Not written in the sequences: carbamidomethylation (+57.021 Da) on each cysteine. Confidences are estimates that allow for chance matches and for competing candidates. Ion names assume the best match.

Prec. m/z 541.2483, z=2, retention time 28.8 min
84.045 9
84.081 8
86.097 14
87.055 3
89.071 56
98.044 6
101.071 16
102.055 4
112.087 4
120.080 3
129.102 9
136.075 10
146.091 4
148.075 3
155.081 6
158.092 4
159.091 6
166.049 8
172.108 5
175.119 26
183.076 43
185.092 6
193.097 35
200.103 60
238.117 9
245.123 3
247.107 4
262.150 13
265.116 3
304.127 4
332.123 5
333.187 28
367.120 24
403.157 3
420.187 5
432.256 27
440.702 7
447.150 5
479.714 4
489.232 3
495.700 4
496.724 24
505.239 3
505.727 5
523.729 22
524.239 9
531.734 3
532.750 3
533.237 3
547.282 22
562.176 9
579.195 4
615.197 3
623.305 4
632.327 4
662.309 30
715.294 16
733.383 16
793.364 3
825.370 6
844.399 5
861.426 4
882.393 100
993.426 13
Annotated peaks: no assignments
Assignment: unassigned
Neutral mass: 1080.482 Da

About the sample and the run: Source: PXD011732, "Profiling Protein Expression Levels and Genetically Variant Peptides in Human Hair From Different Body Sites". This one is from Homo sapiens. The digesting enzyme was trypsin. Spectra were recorded on Q Exactive using HCD fragmentation.